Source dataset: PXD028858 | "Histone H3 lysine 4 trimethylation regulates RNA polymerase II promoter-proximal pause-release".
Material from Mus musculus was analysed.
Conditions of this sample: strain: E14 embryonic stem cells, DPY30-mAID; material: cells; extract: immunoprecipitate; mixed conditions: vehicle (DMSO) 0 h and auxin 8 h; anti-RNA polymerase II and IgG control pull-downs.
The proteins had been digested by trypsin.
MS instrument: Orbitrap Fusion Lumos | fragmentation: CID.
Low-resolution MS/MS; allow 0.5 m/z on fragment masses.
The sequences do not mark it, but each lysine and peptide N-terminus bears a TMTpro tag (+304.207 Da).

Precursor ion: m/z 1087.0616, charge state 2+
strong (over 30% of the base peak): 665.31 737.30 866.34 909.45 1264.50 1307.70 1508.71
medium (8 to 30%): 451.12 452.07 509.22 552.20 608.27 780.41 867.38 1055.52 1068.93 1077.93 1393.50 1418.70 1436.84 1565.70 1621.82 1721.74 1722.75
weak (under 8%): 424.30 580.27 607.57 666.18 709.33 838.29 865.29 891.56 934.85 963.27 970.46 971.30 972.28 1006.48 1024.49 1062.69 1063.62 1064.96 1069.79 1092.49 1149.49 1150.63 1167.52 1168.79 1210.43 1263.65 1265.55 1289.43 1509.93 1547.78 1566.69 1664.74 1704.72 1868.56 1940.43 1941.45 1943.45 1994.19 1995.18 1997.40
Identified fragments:
y1 +K	451.12
y2 +T	552.20
y3 +L	665.31
y4 +D	780.41
y5 +E	909.45
y6 +D	1024.49
y8 +EG	1210.43
y9 +P	1307.70
y11 +EQ[+0.9840]	1565.70
y12 +V	1664.74
y13 +G	1721.74
b2 +FG	509.22
b3 +V	608.27
b4 +E	737.30
b5 +Q[+0.9840]	866.34
b6 +P	963.27
b7 +E	1092.49
b8 +G	1149.49
b9 +D	1264.50
b10 +E	1393.50
b11 +D	1508.71
b12 +L	1621.82
b13 +T	1722.75
y5-H2O	891.56
y6-H2O	1006.48
y10-H2O	1418.70
y11-H2O	1547.78
a1	424.30
a3	580.27
a4	709.33
a5	838.29
prec-H2O²⁺	1077.93
y3 isotope	666.18
b5 isotope	867.38
b8 isotope	1150.63
b9 isotope	1265.55
y11 isotope	1566.69
Assignment: FGVEQ[+0.9840]PEGDEDLTK (prob. 99%)
Calculated monoisotopic mass: 2172.1083 Da | Error: +0.1 ppm | Share of listed intensity explained: 81% | Cleavages seen: 13 of 13 | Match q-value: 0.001 | Source protein: DNA-directed RNA polymerase II subunit RPB1 (Polr2a, P08775) | Location: 164-177 | Protein's organism: Mus musculus | Measured neutral mass: 2172.109 Da | Order not shown by the fragments: none